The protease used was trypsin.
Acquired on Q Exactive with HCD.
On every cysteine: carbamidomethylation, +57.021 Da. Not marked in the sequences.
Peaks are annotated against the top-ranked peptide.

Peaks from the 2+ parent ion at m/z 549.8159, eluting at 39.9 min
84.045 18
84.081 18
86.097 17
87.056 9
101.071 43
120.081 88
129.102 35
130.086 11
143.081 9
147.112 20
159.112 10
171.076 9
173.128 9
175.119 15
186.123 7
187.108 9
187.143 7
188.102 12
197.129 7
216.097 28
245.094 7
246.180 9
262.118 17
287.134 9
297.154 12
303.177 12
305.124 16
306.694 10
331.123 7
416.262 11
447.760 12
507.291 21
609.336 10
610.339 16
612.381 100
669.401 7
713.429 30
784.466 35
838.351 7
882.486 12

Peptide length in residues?
11 residues long.

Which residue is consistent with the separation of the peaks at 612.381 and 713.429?
Delta = 101.048; match: threonine (T) (residue mass 101.048).

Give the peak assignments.
175.119 → y_1+ +R
303.177 → y_3+ +AG
416.262 → y_4+ +I
612.381 → y_6+ +PV
306.694 → y_6++
713.429 → y_7+ +T
784.466 → y_8+ +A
187.108 → b_2+ +VS
447.760 → y_9-H2O++
297.154 → b_3-H2O+
159.112 → a_2+
287.134 → int SQA
84.045 → Imm-Q-NH3
86.097 → Imm-L/I
101.071 → Imm-Q

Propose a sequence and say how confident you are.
{"VSQATPVIAGR": "very strong, 99%"}

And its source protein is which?
Negative cofactor 2 complex subunit alpha (BUR6, P40096), residues 71 to 81.

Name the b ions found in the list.
b2.

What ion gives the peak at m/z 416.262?
m/z 416.262, ion y_4+, the last 4 residues (IAGR), charge 1+.

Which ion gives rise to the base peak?
m/z 612.381 is labelled y_6+, which refers to the last 6 residues (PVIAGR), charge 1+.